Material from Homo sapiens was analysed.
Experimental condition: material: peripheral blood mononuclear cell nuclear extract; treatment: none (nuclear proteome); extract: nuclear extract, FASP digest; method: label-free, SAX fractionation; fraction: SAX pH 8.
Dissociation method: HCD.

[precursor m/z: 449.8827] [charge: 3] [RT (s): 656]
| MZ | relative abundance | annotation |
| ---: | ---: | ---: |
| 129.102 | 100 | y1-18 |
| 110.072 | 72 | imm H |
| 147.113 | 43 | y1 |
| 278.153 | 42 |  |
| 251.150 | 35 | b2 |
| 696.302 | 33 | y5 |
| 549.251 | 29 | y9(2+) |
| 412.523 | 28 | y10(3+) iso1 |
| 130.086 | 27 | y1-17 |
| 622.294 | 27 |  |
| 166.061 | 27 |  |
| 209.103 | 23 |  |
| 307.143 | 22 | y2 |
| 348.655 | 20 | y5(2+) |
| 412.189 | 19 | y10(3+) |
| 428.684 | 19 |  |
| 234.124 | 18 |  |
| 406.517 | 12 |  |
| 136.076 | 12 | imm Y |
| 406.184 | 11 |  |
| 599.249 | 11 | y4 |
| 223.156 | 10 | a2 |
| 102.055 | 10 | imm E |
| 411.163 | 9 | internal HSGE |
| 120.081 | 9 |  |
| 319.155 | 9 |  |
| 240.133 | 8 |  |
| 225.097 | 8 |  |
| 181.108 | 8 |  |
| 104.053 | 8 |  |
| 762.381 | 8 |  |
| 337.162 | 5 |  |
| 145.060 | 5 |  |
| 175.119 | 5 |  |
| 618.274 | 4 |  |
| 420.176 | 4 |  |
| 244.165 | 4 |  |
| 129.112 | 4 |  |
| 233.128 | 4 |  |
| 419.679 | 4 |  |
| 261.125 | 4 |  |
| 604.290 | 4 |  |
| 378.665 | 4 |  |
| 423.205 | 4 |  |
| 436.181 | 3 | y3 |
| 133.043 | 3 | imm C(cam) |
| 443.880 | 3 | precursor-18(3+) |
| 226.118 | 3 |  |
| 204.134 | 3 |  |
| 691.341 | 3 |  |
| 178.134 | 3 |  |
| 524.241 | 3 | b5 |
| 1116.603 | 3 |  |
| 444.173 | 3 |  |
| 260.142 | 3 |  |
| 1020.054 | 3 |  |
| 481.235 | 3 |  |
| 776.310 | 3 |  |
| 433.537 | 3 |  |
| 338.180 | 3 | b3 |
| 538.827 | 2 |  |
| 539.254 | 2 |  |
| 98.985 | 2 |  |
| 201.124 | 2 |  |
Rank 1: IHSGEKPYEC[+57.0215]K
ID confidence: 0.45
Runners-up: IHSGEKPYQ[+0.9840]C[+57.0215]K, probability 0.25; IHTGDKPYEC[+57.0215]K, probability 0.15
Different peptides fit this precursor.